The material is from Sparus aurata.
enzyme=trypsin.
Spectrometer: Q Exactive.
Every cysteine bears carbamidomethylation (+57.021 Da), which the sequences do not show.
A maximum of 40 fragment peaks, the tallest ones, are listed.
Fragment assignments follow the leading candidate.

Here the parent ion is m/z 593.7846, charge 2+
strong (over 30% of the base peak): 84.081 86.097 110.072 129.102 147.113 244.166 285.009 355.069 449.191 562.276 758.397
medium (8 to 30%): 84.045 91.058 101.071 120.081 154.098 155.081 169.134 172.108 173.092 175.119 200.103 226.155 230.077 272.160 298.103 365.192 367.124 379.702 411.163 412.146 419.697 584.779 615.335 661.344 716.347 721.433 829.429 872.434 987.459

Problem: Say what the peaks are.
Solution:
m/z 175.119: y1 +R
m/z 449.191: y3 +NC
m/z 562.276: y4 +L
m/z 661.344: y5 +V
m/z 758.397: y6 +P
m/z 379.702: y6^2
m/z 872.434: y7 +N
m/z 987.459: y8 +D
m/z 200.103: b2 +QA
m/z 298.103: b3-NH3
m/z 411.163: b4-H2O
m/z 412.146: b4-NH3
m/z 101.071: a1
m/z 172.108: a2
m/z 584.779: p-H2O^2
m/z 230.077: internal-DN
m/z 84.045: Q-NH3 immonium
m/z 86.097: L/I immonium

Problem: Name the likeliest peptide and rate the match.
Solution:
- QADNPVLNCR [high]

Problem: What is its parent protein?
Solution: Mitochondrial amidoxime reducing component 1 (marc1, A0A671WUN7), residues 132 to 141.

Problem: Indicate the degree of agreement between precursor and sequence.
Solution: That is an error of -1.2 ppm, since the calculated m/z is 593.7853.